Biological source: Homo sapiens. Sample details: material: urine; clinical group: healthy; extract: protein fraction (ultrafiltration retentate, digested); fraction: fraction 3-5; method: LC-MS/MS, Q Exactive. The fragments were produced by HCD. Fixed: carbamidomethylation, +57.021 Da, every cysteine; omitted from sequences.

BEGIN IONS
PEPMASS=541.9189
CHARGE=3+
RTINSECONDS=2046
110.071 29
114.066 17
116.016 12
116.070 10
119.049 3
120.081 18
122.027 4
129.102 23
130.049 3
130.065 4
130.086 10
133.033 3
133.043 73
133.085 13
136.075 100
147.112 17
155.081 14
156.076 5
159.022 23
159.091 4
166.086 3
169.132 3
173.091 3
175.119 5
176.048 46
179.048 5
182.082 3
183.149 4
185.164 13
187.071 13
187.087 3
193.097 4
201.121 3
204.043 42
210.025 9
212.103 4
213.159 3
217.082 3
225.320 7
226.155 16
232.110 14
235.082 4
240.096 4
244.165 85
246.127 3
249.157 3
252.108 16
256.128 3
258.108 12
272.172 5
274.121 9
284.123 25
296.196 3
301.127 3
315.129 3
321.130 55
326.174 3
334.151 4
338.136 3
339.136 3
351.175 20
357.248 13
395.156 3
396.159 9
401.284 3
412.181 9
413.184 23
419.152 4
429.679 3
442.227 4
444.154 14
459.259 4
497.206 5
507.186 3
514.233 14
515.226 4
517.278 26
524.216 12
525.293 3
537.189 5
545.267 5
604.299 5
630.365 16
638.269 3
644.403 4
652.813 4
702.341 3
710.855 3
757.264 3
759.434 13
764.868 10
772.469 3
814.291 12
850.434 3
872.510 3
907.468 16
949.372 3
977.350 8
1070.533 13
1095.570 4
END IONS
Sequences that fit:
  [+43.0058]-CVNHYGGYLCLPK (confidence 99%)
Calculated mass: 1622.7334 Da | Precursor error: +0.9 ppm | Share of listed intensity explained: 51% | Bonds covered: 9 of 12 | Source protein: EGF-containing fibulin-like extracellular matrix protein 1 (EFEMP1, Q12805) | Protein positions: 61-73 | Organism: Homo sapiens
Assigned peaks: 136.075 [imm. Y] | 244.165 [y2] | 133.043 [imm. C(cam)] | 176.048 [a1] | 204.043 [b1] | 110.071 [imm. H] | 517.278 [y4] | 129.102 [y1-H2O] | 351.175 [int. VNH] | 147.112 [y1] | 907.468 [y8] | 630.365 [y5] | 226.155 [y2-H2O] | 1070.533 [y9] | 357.248 [y3] | 814.291 [b7-NH3] | 130.086 [y1-NH3] | 977.350 [b8-NH3] | 537.189 [b4-NH3] | 604.299 [y10^2] | 652.813 [y11-NH3^2] | 710.855 [y12^2] | 702.341 [y12-NH3^2] | 757.264 [b6-NH3]